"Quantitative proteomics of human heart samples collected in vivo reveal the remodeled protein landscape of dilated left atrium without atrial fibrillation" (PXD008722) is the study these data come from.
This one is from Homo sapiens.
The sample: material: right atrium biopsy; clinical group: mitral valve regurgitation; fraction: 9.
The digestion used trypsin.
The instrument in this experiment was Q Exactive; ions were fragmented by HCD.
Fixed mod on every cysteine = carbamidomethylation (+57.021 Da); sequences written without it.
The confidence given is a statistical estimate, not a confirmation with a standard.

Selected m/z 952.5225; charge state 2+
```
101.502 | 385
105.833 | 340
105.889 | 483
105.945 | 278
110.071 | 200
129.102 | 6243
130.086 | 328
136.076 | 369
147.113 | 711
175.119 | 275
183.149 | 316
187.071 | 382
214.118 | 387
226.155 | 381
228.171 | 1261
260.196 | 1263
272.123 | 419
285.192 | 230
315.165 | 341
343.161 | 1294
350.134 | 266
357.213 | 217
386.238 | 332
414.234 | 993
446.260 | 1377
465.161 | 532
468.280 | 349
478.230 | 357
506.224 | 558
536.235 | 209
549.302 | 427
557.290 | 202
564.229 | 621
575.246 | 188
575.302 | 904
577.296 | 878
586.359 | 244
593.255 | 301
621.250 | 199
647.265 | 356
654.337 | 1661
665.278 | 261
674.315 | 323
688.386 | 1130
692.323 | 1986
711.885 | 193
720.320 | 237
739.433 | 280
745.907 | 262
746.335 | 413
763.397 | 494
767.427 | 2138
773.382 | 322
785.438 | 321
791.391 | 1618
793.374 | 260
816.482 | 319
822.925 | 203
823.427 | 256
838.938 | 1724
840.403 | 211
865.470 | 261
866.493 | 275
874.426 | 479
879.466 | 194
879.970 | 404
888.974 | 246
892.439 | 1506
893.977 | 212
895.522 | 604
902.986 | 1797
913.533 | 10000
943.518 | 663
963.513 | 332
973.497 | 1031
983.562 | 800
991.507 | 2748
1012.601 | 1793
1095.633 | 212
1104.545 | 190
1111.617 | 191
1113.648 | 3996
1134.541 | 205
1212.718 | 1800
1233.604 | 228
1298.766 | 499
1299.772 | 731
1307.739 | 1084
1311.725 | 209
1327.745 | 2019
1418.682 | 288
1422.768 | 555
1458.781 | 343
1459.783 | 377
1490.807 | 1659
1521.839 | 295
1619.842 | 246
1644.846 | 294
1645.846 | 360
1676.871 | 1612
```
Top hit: VKGEYDVTVPKLEGELK
ID confidence: 0.99
PTMs: none; Theoretical neutral mass: 1903.0302 Da; Intensity explained: 76%; Bonds covered: 15 of 16; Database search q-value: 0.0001; Source protein: Neuroblast differentiation-associated protein AHNAK (AHNAK, Q09666); Species: Homo sapiens; Measured neutral mass: 1903.030 Da; Stretches of unproven order: G14-E15
Interpreted peaks:
ion	m/z
y1-H2O	129.10
y1-NH3	130.09
imm Y	136.08
y1	147.11
internal GE	187.07
internal PK	226.16
b2	228.17
y2	260.20
b3	285.19
internal KGE	315.17
internal GEY	350.13
a4	386.24
b4	414.23
y4	446.26
internal GEYD	465.16
internal PKLE	468.28
internal KGEY	478.23
a5	549.30
y5-H2O	557.29
y5	575.30
b5	577.30
b6-H2O	674.32
y6	688.39
b6	692.32
y13²⁺	745.91
a7	763.40
b7-H2O	773.38
b7	791.39
y7	816.48
b15²⁺	822.93
b15²⁺+i	823.43
y15²⁺	838.94
b8-H2O	874.43
b16²⁺	879.47
b16²⁺+i	879.97
b8	892.44
y16-H2O²⁺	893.98
y8-H2O	895.52
y16²⁺	902.99
y8	913.53
parent-H2O²⁺	943.52
a9	963.51
b9-H2O	973.50
b9	991.51
y9	1012.60
y10-H2O	1095.63
y10	1113.65
y11	1212.72
b12-H2O	1311.73
y12	1327.75
b13	1458.78
b13+i	1459.78
y13	1490.81
y14	1619.84
b15	1644.85
b15+i	1645.85
y15	1676.87